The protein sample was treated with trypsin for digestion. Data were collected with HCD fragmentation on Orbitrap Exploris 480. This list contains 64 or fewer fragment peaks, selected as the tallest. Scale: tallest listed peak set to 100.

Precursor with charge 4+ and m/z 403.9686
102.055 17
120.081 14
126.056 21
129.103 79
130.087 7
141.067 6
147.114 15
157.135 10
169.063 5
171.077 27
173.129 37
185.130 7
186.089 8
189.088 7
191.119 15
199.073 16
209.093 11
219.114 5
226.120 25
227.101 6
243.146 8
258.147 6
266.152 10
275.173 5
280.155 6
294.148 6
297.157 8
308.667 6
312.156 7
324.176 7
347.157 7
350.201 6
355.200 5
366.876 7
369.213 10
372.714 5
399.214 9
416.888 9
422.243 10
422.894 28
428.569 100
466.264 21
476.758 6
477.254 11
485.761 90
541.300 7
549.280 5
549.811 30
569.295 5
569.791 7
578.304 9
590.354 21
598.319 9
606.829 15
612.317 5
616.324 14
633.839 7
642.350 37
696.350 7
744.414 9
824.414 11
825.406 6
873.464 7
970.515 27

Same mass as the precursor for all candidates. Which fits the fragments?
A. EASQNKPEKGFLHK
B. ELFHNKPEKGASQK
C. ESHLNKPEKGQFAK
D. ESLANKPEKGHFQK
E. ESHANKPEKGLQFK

D, peptide ESLANKPEKGHFQK. Match counts for b and y ions: 1 for A, 3 for B, 3 for C, 18 for D and 3 for E.

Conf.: very high
Assigned peaks: y11(3+) (428.569); y8(2+) (485.761); y1-H2O (129.103); y11(2+) (642.350); y9(2+) (549.811); y8 (970.515); y12(3+) (466.264); a1 (102.055); b2-H2O (199.073); y10(2+) (606.829); y1 (147.114); y5 (616.324); Imm-F (120.081); y8-NH3(2+) (477.254); y3 (422.243); int(LA-CO) (157.135); y6 (744.414); y10-NH3(2+) (598.319); int(NK) (243.146); int(AN) (186.089); y1-NH3 (130.087); b3-H2O (312.156); y11-NH3(2+) (633.839); y9(3+) (366.876); int(LA) (185.130); a2 (189.088); y8(3+) (324.176); int(PEKGHF) (696.350); y7 (873.464); y9-NH3(2+) (541.300); y4(2+) (280.155); y5(2+) (308.667); y8-H2O(2+) (476.758); y2-NH3 (258.147); int(KPE) (355.200); y6(2+) (372.714); y2 (275.173); int(PEKGH) (549.280)